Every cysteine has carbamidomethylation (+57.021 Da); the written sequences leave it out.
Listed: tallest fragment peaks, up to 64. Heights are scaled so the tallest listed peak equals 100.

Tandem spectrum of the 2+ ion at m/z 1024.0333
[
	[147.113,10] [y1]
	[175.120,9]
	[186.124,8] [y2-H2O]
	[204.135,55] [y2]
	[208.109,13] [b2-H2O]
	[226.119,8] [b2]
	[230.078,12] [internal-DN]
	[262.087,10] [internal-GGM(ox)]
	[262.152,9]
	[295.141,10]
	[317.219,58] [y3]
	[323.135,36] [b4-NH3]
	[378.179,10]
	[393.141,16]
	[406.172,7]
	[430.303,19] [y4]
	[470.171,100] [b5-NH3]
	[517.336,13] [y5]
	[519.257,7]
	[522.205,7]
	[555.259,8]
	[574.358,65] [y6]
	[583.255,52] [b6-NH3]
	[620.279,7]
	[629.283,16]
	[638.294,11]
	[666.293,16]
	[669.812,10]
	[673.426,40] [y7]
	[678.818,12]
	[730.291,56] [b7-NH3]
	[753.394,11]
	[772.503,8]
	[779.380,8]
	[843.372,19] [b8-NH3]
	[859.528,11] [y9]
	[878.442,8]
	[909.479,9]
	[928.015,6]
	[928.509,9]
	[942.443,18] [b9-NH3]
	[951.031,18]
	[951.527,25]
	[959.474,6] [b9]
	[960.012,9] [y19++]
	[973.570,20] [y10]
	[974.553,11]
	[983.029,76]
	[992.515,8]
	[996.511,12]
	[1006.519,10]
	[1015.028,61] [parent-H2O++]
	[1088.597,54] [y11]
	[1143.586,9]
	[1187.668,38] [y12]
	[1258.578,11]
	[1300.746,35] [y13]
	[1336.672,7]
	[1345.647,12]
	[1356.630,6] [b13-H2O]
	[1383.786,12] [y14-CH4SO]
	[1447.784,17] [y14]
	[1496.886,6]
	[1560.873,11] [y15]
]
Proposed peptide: QPGGM(ox)LM(ox)LVDNSVVGSIIGK (0.99)
Mods: oxidation on M5 and oxidation on M7
Elemental formula: C87H151N23O29S2
Bonds covered: 16 of 19
Protein match: K Homology domain-containing protein (Esi_0037_0044, D8LLL1)
Position in protein: 569-588
Precursor neutral mass: 2046.052 Da

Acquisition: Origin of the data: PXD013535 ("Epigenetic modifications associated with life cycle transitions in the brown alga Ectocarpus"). Biological source: Ectocarpus siliculosus. Sample details: strain: Ec32; material: histones from isolated nuclei; extract: acid-extracted histones, SDS-PAGE gel band, protease digest. Digest: trypsin. The fragmentation method was HCD, and the measurements were made on Q Exactive HF-X.